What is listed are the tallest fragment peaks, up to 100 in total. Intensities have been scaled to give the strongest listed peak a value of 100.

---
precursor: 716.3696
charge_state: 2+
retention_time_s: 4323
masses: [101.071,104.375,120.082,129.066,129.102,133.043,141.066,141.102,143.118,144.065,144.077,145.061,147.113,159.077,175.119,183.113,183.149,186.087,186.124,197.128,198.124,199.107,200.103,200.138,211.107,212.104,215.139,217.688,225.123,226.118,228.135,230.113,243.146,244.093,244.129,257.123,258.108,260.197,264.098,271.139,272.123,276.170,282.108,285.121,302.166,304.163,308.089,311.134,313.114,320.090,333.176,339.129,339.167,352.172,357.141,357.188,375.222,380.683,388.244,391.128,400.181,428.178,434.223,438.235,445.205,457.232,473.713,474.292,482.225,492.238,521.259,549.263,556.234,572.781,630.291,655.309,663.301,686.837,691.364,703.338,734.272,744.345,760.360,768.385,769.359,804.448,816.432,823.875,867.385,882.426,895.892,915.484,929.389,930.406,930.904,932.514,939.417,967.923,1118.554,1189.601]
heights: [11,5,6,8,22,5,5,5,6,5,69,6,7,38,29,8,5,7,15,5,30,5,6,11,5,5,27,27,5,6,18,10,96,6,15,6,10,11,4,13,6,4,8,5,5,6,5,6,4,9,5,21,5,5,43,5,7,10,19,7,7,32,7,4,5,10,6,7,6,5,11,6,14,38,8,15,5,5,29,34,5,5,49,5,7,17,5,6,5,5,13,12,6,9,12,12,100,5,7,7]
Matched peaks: 147.11 y1+ | 333.18 y3+ | 434.22 y4+ | 521.26 y5+ | 691.36 y7+ | 804.45 y8+ | 932.51 y9+ | 1118.55 y10+ | 1189.60 y11+ | 129.10 y1-H2O+ | 915.48 y9-NH3+ | 225.12 b2-H2O+ | 482.23 b4-H2O+ | 215.14 a2+ | 101.07 Imm-Q
Likeliest peptide: ELAE(+57.02)QLGLSTGEK
Confidence in the match: 40%

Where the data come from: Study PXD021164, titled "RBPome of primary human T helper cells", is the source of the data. Material from Homo sapiens was analysed. Experimental condition: material: CD4+ T helper cells (TH0 culture); treatment: UV crosslinking; extract: oligo-dT RNA interactome capture eluate, RNase treated. The peptides come from proteins digested with trypsin. Fragmentation was carried out by HCD, with Q Exactive HF as the instrument.